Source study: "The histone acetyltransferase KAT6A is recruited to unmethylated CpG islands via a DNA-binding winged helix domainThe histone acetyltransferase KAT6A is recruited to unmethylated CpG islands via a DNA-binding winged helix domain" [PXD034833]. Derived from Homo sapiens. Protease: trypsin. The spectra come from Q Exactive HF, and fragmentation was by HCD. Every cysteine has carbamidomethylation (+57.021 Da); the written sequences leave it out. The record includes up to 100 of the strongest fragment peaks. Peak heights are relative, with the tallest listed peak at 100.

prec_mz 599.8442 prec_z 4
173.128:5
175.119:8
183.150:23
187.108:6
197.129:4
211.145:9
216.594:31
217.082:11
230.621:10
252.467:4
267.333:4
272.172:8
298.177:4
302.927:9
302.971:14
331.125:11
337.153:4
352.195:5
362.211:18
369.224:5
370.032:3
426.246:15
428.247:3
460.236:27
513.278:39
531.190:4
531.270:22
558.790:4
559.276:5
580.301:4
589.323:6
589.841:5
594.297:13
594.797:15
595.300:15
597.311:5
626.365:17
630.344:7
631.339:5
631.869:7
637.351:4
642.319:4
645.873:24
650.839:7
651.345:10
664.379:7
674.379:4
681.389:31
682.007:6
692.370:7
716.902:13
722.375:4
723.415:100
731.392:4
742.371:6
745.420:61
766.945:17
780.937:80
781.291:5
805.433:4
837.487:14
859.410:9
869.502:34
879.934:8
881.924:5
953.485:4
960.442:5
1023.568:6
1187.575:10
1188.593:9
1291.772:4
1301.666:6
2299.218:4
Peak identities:
y1 175.119
y2 272.172
y3 369.224
y4 426.246
y5 513.278
y6 626.365
y7 723.415
y7 2+ 362.211
b7 869.502
b9 1023.568
b11 2+ 589.323
b12 2+ 645.873
b13 2+ 681.389
b14 2+ 716.902
b15 2+ 745.420
b16 2+ 780.937
b17 2+ 837.487
y3-NH3 352.195
b12-NH3 2+ 637.351
internal-LP-CO 183.150
internal-LP 211.145
internal-PLS 298.177
Proposed peptides:
#1 RITYVVHPGPGLAAGALPLSGPPR, 0.99
Modifications: none; Chemical formula: C110H178N32O28; Precursor mass error: -0.5 ppm; Backbone bonds with an ion: 15 of 23; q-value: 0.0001; Protein match: Latent-transforming growth factor beta-binding protein 1 (LTBP1, Q14766); Protein positions: 27-50; Precursor neutral mass: 2395.348 Da